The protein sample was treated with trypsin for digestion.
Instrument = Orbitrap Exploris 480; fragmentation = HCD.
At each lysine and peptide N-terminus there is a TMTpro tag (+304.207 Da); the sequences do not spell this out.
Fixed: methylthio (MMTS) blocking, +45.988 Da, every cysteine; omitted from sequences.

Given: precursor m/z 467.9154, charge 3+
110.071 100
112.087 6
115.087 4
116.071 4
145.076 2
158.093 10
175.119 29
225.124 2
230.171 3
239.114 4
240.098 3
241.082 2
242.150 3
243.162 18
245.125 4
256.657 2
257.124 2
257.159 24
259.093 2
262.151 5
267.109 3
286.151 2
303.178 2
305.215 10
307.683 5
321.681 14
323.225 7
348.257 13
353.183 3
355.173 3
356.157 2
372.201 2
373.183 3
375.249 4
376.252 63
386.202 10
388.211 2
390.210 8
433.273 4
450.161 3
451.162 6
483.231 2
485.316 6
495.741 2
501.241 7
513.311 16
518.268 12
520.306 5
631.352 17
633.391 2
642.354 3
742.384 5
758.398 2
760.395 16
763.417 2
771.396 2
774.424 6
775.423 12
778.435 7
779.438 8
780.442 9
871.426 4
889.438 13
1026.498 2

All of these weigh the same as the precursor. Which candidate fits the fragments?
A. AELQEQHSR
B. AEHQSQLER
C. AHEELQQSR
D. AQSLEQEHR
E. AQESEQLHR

Answer: C (AHEELQQSR). Matched b and y fragment ions: 4 for A, 6 for B, 15 for C, 3 for D and 3 for E.

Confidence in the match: very high
What each peak is:
175.119  y(1)
262.151  y(2)
390.210  y(3)
518.268  y(4)
631.352  y(5)
760.395  y(6)
889.438  y(7)
1026.498  y(8)
376.252  b(1)
513.311  b(2)
257.159  b(2)^2
642.354  b(3)
321.681  b(3)^2
771.396  b(4)
386.202  b(4)^2
158.093  y(1)-17
245.125  y(2)-17
372.201  y(3)-18
373.183  y(3)-17
501.241  y(4)-17
742.384  y(6)-18
871.426  y(7)-18
348.257  a(1)
485.316  a(2)
239.114  int(HE-28)
241.082  int(EE-18)
242.150  int(LQ)
257.124  int(QQ)
259.093  int(EE)
267.109  int(HE)
110.071  Imm-H
112.087  Imm-R-17
305.215  whole tag